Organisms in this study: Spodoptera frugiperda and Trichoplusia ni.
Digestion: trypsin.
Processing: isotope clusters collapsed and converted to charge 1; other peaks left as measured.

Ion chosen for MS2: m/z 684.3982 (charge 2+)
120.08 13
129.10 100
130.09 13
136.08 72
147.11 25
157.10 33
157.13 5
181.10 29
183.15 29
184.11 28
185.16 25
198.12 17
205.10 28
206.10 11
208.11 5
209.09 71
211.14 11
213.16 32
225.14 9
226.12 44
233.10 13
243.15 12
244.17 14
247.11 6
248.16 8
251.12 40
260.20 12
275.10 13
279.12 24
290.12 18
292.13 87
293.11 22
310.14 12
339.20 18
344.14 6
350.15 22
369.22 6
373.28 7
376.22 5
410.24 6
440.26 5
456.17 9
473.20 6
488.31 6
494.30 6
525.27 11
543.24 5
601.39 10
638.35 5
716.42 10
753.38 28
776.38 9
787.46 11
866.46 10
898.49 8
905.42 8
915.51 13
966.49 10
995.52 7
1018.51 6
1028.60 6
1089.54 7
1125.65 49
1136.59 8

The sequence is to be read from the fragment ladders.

The uncharged mass of the precursor at m/z 684.3982 (2+) is 1366.782 Da.

Reading from the C-terminal end, the y series starts at water plus a proton (19.018):
y1 147.11: +128.09 = K
y2 260.20: +113.09 = L/I
y3 373.28: +113.08 = L/I
y4 488.31: +115.03 = D
y5 601.39: +113.08 = L/I
y6 716.42: +115.03 = D
y7 787.46: +71.04 = A
y8 915.51: +128.05 = Q
y9 1028.60: +113.09 = L/I
y10 1125.65: +97.05 = P
Last y ion to MH+: 242.14 = possibly E + L/I, or K + N (order not shown)

b series, N-terminal end first, starting from the mass of a proton (1.007):
b2 243.15: +242.14 = possibly E + L/I, or K + N (order not shown)
b 995.52: +752.37 = a stretch that the mass alone does not identify
Spacing between the final b ion and MH+ minus water: 354.26 = a stretch that the mass alone does not identify

So far the sequence reads {242.14}PLQADLDLLK, with masses in place of the unread parts. L is written for L/I.

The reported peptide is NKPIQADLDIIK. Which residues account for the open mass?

242.14 = NK (calculated 242.138)
Peptide mass: 1366.782 Da (calculated).

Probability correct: 99%
Fragment assignments: 129.10 (y1-H2O) | 1125.65 (y10) | 226.12 (b2-NH3) | 147.11 (y1) | 339.20 (int. PIQ) | 915.51 (y8) | 130.09 (y1-NH3) | 260.20 (y2) | 243.15 (b2) | 525.27 (int. PIQAD) | 787.46 (y7) | 601.39 (y5) | 716.42 (y6) | 225.14 (b2-H2O) | 898.49 (y8-NH3) | 373.28 (y3) | 995.52 (b9) | 1028.60 (y9) | 488.31 (y4) | 344.14 (int. DLD) | 410.24 (int. PIQA) | 638.35 (int. PIQADL)